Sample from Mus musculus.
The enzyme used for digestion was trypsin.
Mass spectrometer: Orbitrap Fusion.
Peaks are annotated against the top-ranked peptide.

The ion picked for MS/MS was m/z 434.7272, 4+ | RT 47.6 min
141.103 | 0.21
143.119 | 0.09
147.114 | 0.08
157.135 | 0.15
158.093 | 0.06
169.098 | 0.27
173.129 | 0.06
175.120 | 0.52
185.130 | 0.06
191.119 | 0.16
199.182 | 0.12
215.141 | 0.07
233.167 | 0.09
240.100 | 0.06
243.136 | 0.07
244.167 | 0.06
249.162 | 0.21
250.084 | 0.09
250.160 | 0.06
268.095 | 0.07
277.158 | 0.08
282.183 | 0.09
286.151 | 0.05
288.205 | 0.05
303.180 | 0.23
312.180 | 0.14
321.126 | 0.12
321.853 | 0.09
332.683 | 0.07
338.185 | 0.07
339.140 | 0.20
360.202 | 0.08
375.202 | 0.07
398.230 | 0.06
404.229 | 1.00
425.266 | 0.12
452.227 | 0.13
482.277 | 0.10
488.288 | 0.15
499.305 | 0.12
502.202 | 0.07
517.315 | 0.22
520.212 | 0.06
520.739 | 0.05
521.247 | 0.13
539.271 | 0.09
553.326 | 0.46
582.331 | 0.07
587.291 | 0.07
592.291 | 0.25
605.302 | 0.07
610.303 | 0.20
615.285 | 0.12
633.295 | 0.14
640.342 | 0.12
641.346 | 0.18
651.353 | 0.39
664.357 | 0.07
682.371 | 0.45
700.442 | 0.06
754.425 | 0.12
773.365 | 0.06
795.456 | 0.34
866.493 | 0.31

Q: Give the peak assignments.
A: 175.120: y_1, 312.180: y_2, 425.266: y_3, 553.326: y_5, 682.371: y_6, 795.456: y_7, 398.230: y_7^2+, 866.493: y_8, 482.277: y_9^2+, 321.853: y_9^3+, 339.140: b_3, 452.227: b_4, 610.303: b_6, 773.365: b_7, 592.291: b_11^2+, 158.093: y_1-NH3, 664.357: y_6-H2O, 332.683: y_6-H2O^2+, 521.247: b_5-H2O, 141.103: internal-PA-CO, 157.135: internal-AL-CO, 169.098: internal-PA, 185.130: internal-AL, 215.141: internal-LE-CO, 243.136: internal-LE, 282.183: internal-PAL, 338.185: internal-SHL

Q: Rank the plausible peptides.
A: NSHLSAYPALEGALHR
Reliability: 0.99

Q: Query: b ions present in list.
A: b3, b4, b6, b7 and b11.

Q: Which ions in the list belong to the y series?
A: y1, y2, y3, y5, y6, y7, y8 and y9.

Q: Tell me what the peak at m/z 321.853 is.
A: Ion: y_9^3+. m/z: 321.853. Corresponds to the last 9 residues (PALEGALHR), charge 3+.